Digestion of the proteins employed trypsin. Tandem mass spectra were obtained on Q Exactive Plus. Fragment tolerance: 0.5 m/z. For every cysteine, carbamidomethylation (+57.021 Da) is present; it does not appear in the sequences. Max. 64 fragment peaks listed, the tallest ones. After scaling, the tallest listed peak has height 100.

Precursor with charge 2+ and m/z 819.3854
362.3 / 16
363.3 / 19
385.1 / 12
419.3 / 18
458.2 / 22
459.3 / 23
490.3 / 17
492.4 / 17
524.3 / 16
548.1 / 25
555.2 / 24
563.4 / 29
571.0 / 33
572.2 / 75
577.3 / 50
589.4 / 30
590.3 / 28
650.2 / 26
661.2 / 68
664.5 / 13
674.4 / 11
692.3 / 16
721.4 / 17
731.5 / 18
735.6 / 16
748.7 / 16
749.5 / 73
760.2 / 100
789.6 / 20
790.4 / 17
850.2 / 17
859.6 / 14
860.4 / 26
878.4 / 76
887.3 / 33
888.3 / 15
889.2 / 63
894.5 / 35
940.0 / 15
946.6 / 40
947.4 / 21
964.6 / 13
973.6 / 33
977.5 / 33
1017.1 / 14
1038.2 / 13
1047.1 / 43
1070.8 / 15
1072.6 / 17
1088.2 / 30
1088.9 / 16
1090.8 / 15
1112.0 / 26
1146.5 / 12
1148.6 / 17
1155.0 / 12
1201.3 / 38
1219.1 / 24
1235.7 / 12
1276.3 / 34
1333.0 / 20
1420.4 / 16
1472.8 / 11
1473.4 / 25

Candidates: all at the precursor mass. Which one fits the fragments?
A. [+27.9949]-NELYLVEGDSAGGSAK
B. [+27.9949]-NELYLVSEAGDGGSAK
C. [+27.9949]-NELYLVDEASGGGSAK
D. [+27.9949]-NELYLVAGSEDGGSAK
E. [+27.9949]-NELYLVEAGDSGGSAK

Chosen: A ([+27.9949]-NELYLVEGDSAGGSAK). Tally of matched b and y ions: 20 for A, 14 for B, 14 for C, 14 for D and 16 for E.

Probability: 90%
Fragment annotation: 362.3 = y4; 385.1 = b3; 419.3 = y5; 490.3 = y6; 548.1 = b4; 577.3 = y7; 661.2 = b5; 692.3 = y8; 749.5 = y9; 760.2 = b6; 860.4 = y10-H2O; 878.4 = y10; 889.2 = b7; 946.6 = b8; 947.4 = b8 M+1; 977.5 = y11; 1072.6 = y12-H2O; 1148.6 = b10; 1276.3 = b12; 1420.4 = b14